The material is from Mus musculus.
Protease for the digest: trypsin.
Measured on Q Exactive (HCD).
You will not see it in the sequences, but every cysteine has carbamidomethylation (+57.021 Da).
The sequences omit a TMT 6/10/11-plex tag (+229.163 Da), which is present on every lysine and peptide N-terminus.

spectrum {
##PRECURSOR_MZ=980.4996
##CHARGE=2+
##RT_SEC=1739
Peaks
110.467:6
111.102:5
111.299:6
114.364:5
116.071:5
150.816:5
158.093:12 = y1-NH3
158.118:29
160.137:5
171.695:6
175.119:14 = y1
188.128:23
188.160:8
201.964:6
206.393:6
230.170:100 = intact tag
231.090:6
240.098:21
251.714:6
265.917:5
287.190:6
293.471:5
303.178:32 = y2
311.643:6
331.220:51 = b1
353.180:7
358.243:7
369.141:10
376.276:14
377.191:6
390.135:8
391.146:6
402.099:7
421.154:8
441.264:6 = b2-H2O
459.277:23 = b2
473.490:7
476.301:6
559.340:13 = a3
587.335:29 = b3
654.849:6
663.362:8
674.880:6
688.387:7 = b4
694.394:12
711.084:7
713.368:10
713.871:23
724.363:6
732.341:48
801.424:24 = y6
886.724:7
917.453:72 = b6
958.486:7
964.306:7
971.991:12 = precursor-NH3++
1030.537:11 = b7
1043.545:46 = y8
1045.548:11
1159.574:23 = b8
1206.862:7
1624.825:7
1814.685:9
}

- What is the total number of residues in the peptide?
  It has 14 residues.

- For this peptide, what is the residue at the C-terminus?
  That is arginine (R).

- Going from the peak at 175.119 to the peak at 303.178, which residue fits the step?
  The match is glutamine (Q): gap 128.059, residue mass 128.059.

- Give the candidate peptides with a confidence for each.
  TQQTNDIELQQEQR 99%

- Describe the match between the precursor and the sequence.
  Theoretical m/z = 980.5003, thus error = -0.7 ppm.